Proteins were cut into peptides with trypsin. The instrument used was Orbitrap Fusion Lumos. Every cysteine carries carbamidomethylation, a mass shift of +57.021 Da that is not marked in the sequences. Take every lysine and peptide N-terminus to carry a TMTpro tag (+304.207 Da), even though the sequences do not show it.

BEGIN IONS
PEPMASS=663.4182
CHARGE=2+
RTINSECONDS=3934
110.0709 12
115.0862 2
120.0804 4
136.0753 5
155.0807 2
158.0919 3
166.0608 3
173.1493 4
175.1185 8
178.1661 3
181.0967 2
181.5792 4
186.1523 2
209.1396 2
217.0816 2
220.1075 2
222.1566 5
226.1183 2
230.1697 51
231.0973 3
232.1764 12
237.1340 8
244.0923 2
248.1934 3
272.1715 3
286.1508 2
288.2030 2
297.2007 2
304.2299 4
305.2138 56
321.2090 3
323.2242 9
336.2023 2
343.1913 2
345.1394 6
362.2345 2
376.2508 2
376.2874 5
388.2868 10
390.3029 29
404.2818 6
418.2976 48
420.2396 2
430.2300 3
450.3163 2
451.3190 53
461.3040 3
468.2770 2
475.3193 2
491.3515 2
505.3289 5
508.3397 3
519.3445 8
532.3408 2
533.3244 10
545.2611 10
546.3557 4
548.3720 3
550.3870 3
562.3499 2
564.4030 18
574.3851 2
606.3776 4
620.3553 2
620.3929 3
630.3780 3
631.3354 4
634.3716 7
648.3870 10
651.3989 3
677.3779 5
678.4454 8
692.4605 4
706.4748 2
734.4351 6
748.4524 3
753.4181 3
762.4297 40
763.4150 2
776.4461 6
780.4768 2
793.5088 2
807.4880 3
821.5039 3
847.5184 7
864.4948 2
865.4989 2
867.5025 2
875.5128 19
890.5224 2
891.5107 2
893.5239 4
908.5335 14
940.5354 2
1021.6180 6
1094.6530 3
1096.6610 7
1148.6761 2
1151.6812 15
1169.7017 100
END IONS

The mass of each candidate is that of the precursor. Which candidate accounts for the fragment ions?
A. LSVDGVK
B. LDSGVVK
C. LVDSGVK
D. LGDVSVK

The answer is B. Matched b and y ions per candidate: 8 for A, 11 for B, 6 for C and 7 for D.

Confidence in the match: 95%
What each peak is: 451.3190 [y1], 550.3870 [y2], 706.4748 [y4], 793.5088 [y5], 908.5335 [y6], 418.2976 [b1], 533.3244 [b2], 620.3553 [b3], 677.3779 [b4], 776.4461 [b5], 875.5128 [b6], 890.5224 [y6-H2O], 891.5107 [y6-NH3], 390.3029 [a1], 505.3289 [a2], 748.4524 [a5], 847.5184 [a6], 305.2138 [whole tag]